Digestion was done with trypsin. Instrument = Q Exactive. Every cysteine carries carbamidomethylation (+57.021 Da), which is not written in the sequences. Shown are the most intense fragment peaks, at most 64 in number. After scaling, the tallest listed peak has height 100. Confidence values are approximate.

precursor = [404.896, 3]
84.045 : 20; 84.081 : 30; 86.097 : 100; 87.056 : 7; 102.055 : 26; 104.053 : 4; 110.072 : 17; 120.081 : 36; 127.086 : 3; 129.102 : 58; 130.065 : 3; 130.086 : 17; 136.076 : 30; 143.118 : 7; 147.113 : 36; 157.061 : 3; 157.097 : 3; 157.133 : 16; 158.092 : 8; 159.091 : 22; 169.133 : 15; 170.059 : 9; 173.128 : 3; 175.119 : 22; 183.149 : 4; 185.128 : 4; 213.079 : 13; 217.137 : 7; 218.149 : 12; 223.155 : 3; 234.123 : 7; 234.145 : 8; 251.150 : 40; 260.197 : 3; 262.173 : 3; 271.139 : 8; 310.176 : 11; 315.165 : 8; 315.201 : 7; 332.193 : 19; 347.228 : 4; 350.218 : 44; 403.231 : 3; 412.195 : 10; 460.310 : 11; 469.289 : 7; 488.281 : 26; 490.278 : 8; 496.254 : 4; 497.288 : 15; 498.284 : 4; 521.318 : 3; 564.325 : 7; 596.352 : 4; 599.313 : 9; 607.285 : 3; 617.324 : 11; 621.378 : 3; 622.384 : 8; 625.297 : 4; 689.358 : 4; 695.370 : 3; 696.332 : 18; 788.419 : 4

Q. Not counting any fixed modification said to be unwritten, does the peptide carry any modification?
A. No, nothing to report.

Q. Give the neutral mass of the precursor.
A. 1211.666 Da. Working: subtract the proton mass 1.00728 from the m/z, then multiply by 3.

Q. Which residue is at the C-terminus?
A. Lysine (K)

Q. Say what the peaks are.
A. 147.113 y1 | 218.149 y2 | 332.193 y3 | 488.281 y5 | 617.324 y6 | 251.150 b2 | 350.218 b3 | 497.288 b4 | 596.352 b5 | 129.102 y1-H2O | 130.086 y1-NH3 | 315.165 y3-NH3 | 599.313 y6-H2O | 223.155 a2 | 469.289 a4 | 157.097 internal GV | 271.139 internal GVN | 84.045 Imm-E-H2O | 84.081 Imm-K-NH3 | 86.097 Imm-L/I | 87.056 Imm-N | 102.055 Imm-E | 110.072 Imm-H | 120.081 Imm-F

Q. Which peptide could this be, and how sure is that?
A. LHVFVEGVNAK
Confidence in the match: 99%

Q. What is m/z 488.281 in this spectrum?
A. The identity of the m/z 488.281 peak is y5: the last 5 residues (GVNAK), charge 1+.

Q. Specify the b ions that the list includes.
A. b2, b3, b4 and b5.

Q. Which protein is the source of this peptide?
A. Exocyst complex component 1 (DPMN_109913, A0A9D4KBF1), residues 576 to 586.